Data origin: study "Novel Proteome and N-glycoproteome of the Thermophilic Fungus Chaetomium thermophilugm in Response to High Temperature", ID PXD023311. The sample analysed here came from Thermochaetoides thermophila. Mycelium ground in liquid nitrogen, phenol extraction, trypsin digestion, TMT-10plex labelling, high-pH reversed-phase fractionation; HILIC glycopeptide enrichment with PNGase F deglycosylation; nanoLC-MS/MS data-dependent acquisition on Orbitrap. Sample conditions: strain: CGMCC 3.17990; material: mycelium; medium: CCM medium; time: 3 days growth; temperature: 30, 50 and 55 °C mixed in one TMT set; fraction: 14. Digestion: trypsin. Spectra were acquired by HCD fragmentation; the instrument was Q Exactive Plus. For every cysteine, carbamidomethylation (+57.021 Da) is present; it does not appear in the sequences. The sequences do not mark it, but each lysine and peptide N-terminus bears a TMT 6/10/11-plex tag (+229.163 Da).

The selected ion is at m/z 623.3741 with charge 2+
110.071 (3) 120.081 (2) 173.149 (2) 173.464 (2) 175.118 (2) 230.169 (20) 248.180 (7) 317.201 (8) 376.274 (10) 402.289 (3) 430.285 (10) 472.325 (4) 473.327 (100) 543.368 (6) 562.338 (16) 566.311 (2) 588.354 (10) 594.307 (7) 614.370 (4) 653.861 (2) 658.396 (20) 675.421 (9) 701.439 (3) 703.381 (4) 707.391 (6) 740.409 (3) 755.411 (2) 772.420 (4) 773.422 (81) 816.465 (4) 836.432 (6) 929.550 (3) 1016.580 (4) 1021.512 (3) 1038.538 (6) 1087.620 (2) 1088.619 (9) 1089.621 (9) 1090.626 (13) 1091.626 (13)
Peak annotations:
y1: 376.274
y2: 473.327
y3: 588.354
y4: 703.381
y5: 816.465
y6: 929.550
b1: 317.201
b2: 430.285
b3: 543.368
b4: 658.396
b5: 773.422
b5-H2O: 755.411
a2: 402.289
p-H2O²⁺: 614.370
whole tag: 230.169
Peptide: SLLDDPK
Chance of being right: 99%
Other candidates: none in contention
PTMs: only the fixed ones; Explained intensity: 67%; Bonds covered: 6 of 6; Protein's organism: Chaetomium thermophilum; Neutral mass: 1244.734 Da; Residues whose order the peaks leave open: none